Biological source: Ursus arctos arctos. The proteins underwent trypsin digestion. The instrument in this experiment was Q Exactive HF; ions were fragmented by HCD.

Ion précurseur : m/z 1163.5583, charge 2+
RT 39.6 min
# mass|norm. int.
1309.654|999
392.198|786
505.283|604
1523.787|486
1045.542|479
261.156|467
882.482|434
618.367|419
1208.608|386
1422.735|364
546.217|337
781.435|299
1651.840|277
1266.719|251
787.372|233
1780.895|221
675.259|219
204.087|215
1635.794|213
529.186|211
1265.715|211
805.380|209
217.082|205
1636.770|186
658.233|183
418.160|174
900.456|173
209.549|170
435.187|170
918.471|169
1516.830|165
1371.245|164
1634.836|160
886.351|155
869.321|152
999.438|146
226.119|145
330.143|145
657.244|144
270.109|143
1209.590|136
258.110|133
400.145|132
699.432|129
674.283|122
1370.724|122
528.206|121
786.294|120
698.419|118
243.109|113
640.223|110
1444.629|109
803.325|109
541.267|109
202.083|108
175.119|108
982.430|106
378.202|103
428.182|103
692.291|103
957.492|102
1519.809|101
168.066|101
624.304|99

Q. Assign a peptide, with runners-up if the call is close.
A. TDSNQEQTITYYTYLIMNK
Confidence in the match: very strong

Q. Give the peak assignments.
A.
mz,ion
261.16,y2
392.20,y3
505.28,y4
618.37,y5
781.44,y6
882.48,y7
1045.54,y8
1208.61,y9
1309.65,y10
1422.74,y11
1523.79,y12
1651.84,y13
1780.90,y14
217.08,b2
418.16,b4
546.22,b5
675.26,b6
803.33,b7
1444.63,b12
1634.84,y13-17
400.15,b4-18
528.21,b5-18
529.19,b5-17
657.24,b6-18
658.23,b6-17
786.29,b7-17
886.35,b8-18
999.44,b9-18
202.08,internal SN
243.11,internal NQ
258.11,internal QE
330.14,internal SNQ
378.20,internal ITY
428.18,internal TYY
541.27,internal ITYY

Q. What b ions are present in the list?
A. b2, b4, b5, b6, b7 and b12.

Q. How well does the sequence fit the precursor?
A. Compared with the calculated m/z (1163.5490), the error amounts to +8.0 ppm.